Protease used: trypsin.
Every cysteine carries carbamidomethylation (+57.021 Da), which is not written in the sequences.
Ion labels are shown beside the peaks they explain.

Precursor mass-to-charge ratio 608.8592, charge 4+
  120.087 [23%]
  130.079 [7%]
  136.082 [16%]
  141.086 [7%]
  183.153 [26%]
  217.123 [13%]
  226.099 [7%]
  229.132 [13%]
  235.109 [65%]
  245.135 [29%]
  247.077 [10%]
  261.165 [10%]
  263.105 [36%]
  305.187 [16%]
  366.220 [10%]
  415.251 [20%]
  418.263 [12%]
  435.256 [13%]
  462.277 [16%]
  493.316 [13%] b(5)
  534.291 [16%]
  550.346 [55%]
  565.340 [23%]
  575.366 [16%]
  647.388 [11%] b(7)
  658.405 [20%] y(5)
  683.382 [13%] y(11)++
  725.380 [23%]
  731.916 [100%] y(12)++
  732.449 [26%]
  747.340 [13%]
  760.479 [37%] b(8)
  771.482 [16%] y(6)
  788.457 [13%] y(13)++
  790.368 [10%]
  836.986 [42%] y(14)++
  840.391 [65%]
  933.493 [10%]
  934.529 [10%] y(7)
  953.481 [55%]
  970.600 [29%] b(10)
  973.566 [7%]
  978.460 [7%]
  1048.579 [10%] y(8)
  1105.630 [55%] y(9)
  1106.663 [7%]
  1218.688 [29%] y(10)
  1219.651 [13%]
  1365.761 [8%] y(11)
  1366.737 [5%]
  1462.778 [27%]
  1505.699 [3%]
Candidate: GKLPPGPIPLPFIGNYLQLNRK
Confidence: 0.99
Modified residues: none
Chemical formula: C116H186N30O27
Theoretical neutral mass: 2431.4104 Da
Mass error: -1.1 ppm
Explained intensity: 36%
Bonds covered: 12 of 21
Neutral mass: 2431.408 Da